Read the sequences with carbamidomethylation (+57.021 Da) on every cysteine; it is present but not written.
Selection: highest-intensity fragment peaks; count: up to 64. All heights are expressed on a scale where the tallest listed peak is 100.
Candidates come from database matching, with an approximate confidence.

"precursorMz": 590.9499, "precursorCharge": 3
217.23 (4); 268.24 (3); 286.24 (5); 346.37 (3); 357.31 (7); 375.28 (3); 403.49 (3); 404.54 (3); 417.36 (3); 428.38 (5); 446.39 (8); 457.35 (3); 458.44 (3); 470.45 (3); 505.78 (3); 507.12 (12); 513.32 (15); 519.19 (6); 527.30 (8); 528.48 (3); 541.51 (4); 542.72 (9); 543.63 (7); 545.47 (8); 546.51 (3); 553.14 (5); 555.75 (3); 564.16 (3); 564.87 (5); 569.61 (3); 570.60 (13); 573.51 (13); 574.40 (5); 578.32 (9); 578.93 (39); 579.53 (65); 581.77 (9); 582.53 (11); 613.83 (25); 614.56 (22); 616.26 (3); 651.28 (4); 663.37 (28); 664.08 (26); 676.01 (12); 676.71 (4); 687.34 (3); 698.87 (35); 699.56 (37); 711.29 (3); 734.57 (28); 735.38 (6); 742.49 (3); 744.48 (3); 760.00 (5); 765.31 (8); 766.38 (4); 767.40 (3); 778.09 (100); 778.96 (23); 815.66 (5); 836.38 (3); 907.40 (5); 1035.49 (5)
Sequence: DTSAAVAAATAASANDAHR
Match confidence: fairly confident, 90%
Molecular formula: C70H115N25O29
Calculated mass: 1769.8293 Da
Mass error: -0.8 ppm
Intensity explained: 38%
Bonds covered: 8 of 18
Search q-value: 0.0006
Protein match: C2 NT-type domain-containing protein (CHLRE_09g392655v5, A0A2K3DEA8)
Residues: 729-747
Organism: Chlamydomonas reinhardtii
Residues the ladder does not order: D1-T2, T10-R19
Annotated peaks: 507.12 y10^2+, 542.72 y11^2+, 578.32 y12^2+, 613.83 y13^2+, 663.37 y14^2+, 698.87 y15^2+, 734.57 y16^2+, 778.09 y17^2+, 217.23 b2, 375.28 b4, 616.26 b7, 687.34 b8, 527.30 b6-H2O, 528.48 b6-H2O isotope

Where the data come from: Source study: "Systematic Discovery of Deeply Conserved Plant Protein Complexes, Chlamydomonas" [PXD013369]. The sample was taken from Chlamydomonas reinhardtii. Conditions of this sample: run type: fraction series; material: whole cells; fraction: 50. Enzymatic digestion was performed using trypsin. Fragmentation by CID. Fragment m/z values are accurate only to about 0.5.